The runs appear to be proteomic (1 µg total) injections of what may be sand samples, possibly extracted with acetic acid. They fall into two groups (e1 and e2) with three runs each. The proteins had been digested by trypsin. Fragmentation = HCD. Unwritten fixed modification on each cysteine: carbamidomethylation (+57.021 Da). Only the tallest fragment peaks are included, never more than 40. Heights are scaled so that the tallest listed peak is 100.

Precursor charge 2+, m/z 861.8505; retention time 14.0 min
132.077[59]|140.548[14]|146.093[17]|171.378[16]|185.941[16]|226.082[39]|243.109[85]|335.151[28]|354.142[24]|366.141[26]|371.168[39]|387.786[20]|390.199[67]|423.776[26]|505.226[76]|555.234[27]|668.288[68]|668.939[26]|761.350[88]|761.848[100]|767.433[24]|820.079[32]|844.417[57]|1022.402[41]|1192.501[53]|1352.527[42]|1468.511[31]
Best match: NQQCGLCGHYDNEK (prob. 99%)
PTMs: only the fixed ones
Molecular formula: C68H103N23O26S2
Theoretical neutral mass: 1721.6886 Da
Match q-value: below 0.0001
Observed mass: 1721.686 Da
Residues whose order the peaks leave open: N1-Q2, G5-L6, C7-H9, N12-K14
Labelled peaks: b2-NH3 (226.082) | b2 (243.109) | b3-NH3 (354.142) | b3 (371.168) | y3 (390.199) | y4 (505.226) | y5 (668.288) | y8 (1022.402) | y10 (1192.501) | y11 (1352.527)